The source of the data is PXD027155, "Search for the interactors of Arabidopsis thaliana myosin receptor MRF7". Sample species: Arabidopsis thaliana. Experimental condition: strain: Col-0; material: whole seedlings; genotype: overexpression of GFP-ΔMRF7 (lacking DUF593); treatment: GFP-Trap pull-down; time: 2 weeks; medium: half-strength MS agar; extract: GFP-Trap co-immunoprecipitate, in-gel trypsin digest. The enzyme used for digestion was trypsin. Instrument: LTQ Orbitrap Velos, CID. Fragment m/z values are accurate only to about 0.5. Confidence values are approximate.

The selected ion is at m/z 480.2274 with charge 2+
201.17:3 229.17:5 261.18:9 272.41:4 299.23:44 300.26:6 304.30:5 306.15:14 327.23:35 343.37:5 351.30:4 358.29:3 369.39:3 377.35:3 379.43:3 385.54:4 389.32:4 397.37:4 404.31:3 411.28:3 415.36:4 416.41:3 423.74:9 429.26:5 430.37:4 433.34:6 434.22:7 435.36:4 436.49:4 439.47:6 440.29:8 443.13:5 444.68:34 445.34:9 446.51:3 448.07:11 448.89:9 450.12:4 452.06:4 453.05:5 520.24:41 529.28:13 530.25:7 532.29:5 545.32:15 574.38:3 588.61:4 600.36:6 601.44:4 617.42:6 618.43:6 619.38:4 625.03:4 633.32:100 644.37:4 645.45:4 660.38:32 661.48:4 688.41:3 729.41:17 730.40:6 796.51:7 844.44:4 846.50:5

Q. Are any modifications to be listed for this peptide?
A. Modifications to report: none.

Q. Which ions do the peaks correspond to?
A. 304.30 = y(2)+ +ER; 433.34 = y(3)+ +E; 520.24 = y(4)+ +S; 633.32 = y(5)+ +I; 796.51 = y(6)+ +Y; 327.23 = b(2)+ +YY; 440.29 = b(3)+ +I; 415.36 = y(3)-H2O+; 299.23 = a(2)+

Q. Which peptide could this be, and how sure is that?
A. YYISEER
Certainty: secure

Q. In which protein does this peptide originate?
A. Protein STRICTOSIDINE SYNTHASE-LIKE 4 (SSL4, Q9SD07), residues 243 to 249; the same sequence is also encoded elsewhere (other genes: 1).

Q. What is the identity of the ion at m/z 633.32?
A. The ion y(5)+ accounts for m/z 633.32: the last 5 residues (ISEER), charge 1+.